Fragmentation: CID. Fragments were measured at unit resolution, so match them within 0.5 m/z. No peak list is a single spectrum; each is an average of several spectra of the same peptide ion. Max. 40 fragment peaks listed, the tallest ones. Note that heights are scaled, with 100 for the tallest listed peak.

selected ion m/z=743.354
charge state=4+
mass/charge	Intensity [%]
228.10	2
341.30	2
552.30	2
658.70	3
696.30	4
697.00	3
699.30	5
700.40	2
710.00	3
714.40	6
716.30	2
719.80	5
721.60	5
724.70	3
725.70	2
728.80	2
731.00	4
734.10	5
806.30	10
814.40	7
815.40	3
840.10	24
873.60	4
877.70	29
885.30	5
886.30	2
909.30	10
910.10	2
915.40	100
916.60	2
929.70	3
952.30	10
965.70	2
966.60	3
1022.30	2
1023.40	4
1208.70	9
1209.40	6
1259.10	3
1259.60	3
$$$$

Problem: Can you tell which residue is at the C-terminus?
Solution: The residue is lysine (K).

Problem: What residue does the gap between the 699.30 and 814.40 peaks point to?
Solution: For a gap of 115.10, the match is aspartate (D), with residue mass 115.03.

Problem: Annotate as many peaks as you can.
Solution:
y5: 552.30
y6 +F: 699.30
y7 +D: 814.40
y8 +A: 885.30
y20²⁺: 1208.70
y20³⁺: 806.30
y21²⁺ +T: 1259.10
y21³⁺: 840.10
y22³⁺ +I: 877.70
y23³⁺ +L: 915.40
b2 +VQ: 228.10
b3 +L: 341.30
b15²⁺: 929.70
y23-H2O³⁺: 909.30
y6 iso1: 700.40
y7 iso1: 815.40
y8 iso1: 886.30

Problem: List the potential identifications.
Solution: VQLITPEFYSEHHEFDIADFGNAYK
Assignment confidence: 0.99

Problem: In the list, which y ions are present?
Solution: y5, y6, y7, y8, y20, y21, y22 and y23.

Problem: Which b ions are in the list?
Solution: b2, b3 and b15.